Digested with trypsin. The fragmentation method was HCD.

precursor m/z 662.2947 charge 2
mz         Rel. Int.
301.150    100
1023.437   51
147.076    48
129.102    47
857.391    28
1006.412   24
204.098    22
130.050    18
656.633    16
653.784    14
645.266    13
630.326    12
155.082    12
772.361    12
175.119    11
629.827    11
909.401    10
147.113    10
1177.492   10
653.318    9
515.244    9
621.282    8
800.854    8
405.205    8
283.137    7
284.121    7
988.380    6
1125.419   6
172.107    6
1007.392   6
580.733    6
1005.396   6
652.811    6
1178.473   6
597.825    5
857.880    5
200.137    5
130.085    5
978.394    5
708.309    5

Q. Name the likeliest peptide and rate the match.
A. KFESESSNNPGQ 99%

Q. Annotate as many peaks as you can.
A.
130.050 → y1-NH3
147.076 → y1
155.082 → internal PG
204.098 → y2
284.121 → y3-NH3
301.150 → y3
405.205 → b3
621.282 → b5
653.784 → parent-NH3^2+
708.309 → b6
909.401 → b8
1006.412 → b9-NH3
1023.437 → b9
1177.492 → b11
1178.473 → y11-NH3